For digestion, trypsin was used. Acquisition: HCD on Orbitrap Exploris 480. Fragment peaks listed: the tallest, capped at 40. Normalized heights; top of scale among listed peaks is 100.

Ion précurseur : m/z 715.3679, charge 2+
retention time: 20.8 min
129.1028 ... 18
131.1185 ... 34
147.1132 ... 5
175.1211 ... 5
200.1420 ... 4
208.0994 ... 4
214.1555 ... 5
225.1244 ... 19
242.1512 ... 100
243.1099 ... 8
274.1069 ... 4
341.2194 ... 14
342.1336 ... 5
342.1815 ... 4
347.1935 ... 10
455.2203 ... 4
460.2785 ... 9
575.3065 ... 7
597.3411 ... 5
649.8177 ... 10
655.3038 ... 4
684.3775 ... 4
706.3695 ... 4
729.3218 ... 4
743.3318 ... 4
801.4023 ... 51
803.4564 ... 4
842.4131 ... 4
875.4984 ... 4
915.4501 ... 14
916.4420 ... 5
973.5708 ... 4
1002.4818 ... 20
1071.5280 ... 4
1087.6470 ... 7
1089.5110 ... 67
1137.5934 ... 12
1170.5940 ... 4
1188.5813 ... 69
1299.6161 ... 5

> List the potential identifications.
LQVSSNPEDIAEK, probability 99%

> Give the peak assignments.
129.1028 = y1-H2O; 147.1132 = y1; 214.1555 = a2; 225.1244 = b2-NH3; 242.1512 = b2; 341.2194 = b3; 342.1336 = internal PED; 347.1935 = y3; 460.2785 = y4; 575.3065 = y5; 649.8177 = y12-H2O++; 801.4023 = y7; 915.4501 = y8; 1002.4818 = y9; 1089.5110 = y10; 1188.5813 = y11; 1299.6161 = y12-NH3